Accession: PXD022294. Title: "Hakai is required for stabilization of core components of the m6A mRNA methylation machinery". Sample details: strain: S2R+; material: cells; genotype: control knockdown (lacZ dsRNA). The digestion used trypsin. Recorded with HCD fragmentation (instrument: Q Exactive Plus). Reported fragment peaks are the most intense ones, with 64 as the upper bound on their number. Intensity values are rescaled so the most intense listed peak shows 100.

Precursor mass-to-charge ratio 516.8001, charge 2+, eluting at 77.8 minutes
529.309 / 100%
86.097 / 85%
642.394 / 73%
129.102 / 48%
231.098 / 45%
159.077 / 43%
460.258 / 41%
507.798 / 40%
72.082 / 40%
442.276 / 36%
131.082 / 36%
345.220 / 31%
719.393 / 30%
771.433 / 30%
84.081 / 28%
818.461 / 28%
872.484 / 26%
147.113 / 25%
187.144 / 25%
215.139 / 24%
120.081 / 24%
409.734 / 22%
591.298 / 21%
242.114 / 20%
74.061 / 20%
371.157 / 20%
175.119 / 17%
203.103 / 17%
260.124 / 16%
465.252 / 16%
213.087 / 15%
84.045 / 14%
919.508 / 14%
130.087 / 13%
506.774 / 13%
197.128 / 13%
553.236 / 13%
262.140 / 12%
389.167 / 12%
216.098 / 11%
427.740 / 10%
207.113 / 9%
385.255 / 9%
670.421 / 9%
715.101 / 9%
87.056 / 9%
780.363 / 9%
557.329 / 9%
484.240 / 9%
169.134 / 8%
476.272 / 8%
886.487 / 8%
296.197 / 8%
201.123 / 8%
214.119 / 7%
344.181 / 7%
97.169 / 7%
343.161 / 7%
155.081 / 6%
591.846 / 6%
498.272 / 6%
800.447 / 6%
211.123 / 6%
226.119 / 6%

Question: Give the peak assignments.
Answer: {"y1 +K": 147.113, "y2 +D": 262.140, "y4 +IT": 476.272, "y5 +D": 591.298, "y6 +K": 719.393, "y7 +V": 818.461, "y7^2": 409.734, "y8 +T": 919.508, "y8^2": 460.258, "b2 +LT": 215.139, "b5 +VKD": 557.329, "b8 +ITD": 886.487, "y1-H2O": 129.102, "y1-NH3": 130.087, "y7-H2O": 800.447, "b2-H2O": 197.128, "b3-H2O": 296.197, "a2": 187.144, "parent-H2O^2": 507.798, "immonium V": 72.082, "immonium T": 74.061, "immonium K-NH3": 84.081, "immonium L/I": 86.097}

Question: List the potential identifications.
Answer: LTVKDITDK
ID confidence: firm, 99%
Further peaks fit a co-eluting peptide: SATELSGPLR, 2+, precursor 515.78. Ions: b2 159.077, y1 175.119, b3 260.124, y3 385.255, b4 389.167, y4 442.276, y5 529.309, y6 642.394, y7 771.433, y8 872.484